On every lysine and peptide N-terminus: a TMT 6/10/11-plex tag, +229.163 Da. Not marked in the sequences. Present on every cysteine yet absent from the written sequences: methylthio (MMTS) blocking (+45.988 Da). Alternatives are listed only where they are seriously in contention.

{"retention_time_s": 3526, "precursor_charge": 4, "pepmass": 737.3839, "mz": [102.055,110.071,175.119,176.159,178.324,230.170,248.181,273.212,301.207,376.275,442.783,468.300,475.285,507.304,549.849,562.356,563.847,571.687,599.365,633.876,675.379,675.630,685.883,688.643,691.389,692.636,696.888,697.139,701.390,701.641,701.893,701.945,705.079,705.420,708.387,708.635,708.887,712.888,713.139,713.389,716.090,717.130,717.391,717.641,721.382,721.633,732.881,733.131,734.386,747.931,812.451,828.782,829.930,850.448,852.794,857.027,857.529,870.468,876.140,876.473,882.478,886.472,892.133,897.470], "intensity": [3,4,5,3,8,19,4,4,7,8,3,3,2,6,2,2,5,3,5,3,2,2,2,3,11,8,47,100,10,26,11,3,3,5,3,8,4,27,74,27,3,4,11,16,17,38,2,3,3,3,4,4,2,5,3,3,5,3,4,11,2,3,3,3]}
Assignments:
  175.119 y1
  475.285 y7^2
  734.386 y11^2
  301.207 b1
  442.783 b4^2
  507.304 b5^2
  563.847 b6^2
  599.365 b7^2
  633.876 b8-98^2
  691.389 b9-98^2
  747.931 b10-98^2
  812.451 b11-98^2
  273.212 a1
  712.888 p-98^4
  721.382 p-64^4
  732.881 p-18^4
  733.131 p-17^4
  102.055 imm. E
  230.170 cleaved tag
  713.139 p-98^4 M+1
  713.389 p-98^4 M+2
  721.633 p-64^4 M+1
Proposed peptide: APKEELAS[Phospho]DLEEM[Oxidation]ATSSAKR [probable]
Modified residues: phosphorylation on S8 and oxidation on M13 | Formula: C113[13C]12H212N28[15N]3O45PS | Intensity explained: 43% | Bonds covered: 8 of 19 | Source protein: Nucleolar protein 56 (Nop56, Q9D6Z1) | Position in protein: 506-525 | Neutral mass: 2945.506 Da

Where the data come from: Sample organism: Mus musculus. Conditions of this sample: strain: C57BL/6J; material: quadriceps muscle; extract: TiO2 phosphopeptide enrichment (acetyl-lysine flow-through); sex: female; mixed groups: young, aged, aged + Corylin, pooled reference. Proteolytic enzyme: trypsin. Mass spectrometer used: Orbitrap Fusion Lumos.